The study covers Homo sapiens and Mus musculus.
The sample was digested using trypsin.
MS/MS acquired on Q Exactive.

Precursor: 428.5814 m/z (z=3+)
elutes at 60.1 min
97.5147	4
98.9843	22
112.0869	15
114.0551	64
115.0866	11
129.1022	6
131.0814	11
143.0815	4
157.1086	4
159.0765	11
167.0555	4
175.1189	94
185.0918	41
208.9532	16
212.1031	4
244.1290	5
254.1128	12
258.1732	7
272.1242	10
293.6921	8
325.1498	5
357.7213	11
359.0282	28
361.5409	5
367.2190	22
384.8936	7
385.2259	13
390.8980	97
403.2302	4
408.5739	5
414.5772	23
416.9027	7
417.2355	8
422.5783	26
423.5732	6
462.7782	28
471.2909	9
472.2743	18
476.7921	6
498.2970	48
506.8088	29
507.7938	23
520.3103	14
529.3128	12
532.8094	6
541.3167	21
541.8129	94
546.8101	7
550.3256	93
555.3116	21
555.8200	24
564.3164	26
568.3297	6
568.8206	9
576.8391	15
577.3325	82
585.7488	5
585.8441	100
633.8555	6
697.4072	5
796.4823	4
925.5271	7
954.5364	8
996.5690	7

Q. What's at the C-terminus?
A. Arginine, written R.

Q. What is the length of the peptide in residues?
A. It contains 13 residues.

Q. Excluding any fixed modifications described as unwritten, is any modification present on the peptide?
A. Affirmative: acetylation on the N-terminus.

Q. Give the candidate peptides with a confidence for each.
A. (ac)-AASAARGAAALRR
Estimated probability: 0.99

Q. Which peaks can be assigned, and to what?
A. 175.1189 is y(1); 258.1732 is y(4)^2; 293.6921 is y(5)^2; 357.7213 is y(7)^2; 471.2909 is y(9)^2; 506.8088 is y(10)^2; 550.3256 is y(11)^2; 367.2190 is y(11)^3; 585.8441 is y(12)^2; 390.8980 is y(12)^3; 114.0551 is b(1); 185.0918 is b(2); 272.1242 is b(3); 555.3116 is b(12)^2; 157.1086 is y(1)-H2O; 697.4072 is y(7)-NH3; 462.7782 is y(9)-NH3^2; 498.2970 is y(10)-NH3^2; 541.3167 is y(11)-H2O^2; 541.8129 is y(11)-NH3^2; 576.8391 is y(12)-H2O^2; 577.3325 is y(12)-NH3^2; 254.1128 is b(3)-H2O; 325.1498 is b(4)-H2O; 244.1290 is a(3); 422.5783 is precursor-H2O^3; 115.0866 is int AA-CO; 131.0814 is int AS-CO; 143.0815 is int AA; 159.0765 is int AS; 112.0869 is imm(R-NH3)